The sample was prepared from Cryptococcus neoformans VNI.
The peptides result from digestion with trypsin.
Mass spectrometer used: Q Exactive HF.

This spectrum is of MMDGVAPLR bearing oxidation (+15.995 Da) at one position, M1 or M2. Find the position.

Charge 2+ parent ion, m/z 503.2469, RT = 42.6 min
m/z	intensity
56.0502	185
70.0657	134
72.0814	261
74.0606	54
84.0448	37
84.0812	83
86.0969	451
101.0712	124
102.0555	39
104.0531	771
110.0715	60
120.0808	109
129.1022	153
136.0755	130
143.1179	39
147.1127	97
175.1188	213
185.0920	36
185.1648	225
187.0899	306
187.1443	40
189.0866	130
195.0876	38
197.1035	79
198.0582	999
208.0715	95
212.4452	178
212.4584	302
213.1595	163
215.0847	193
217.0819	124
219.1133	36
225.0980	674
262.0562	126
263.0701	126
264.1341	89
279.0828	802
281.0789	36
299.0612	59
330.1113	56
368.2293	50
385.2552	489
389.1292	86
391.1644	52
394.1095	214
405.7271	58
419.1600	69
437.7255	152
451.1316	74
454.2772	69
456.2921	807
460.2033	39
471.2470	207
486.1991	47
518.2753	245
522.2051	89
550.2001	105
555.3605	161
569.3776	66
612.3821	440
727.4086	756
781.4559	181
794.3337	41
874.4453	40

Agreement with y8^2 at 437.7255 and y8 at 874.4453 is found for M2 but not for M1. The site is M2, that is, MM(ox)DGVAPLR.

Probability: 98%
Labelled peaks:
ion	m/z
y4	456.2921
b2	279.0828
M immonium	104.0531
y7	727.4086
y3	385.2552
L/I immonium	86.0969
y6	612.3821
V immonium	72.0814
b3	394.1095
y1	175.1188
parent-64^2	471.2470
b2-64	215.0847
y5	555.3605
y8^2	437.7255
P immonium	70.0657
int(M(ox)D)	263.0701
b5	550.2001
a5	522.2051
b4	451.1316
int(M(ox)DGV)	419.1600
y8-64^2	405.7271
b3-64	330.1113
y3-17	368.2293
b5-64	486.1991
y8	874.4453